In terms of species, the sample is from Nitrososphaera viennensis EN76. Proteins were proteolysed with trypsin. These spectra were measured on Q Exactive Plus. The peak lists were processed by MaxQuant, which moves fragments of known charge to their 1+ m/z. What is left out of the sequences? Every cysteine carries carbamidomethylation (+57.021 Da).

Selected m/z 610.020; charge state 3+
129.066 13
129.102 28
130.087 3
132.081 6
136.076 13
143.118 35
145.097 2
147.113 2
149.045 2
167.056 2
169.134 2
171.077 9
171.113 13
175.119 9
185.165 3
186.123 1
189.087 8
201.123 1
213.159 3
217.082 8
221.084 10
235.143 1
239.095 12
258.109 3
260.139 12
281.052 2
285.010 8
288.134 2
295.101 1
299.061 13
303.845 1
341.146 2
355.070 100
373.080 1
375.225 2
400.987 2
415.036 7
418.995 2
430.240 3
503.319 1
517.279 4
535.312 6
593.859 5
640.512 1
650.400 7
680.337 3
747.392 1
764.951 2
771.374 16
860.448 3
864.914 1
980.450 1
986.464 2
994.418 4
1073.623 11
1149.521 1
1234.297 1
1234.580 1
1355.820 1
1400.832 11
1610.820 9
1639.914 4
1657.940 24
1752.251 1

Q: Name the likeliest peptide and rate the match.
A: AVEQTLIVVKPDGFRR, 0.99

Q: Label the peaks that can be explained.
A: y(1) at 175.119 | y(4) at 535.312 | y(6) at 747.392 | y(9) at 1073.623 | y(10)++ at 593.859 | y(11)++ at 650.400 | y(12) at 1400.832 | y(13)++ at 764.951 | y(14) at 1657.940 | b(2) at 171.113 | a(2) at 143.118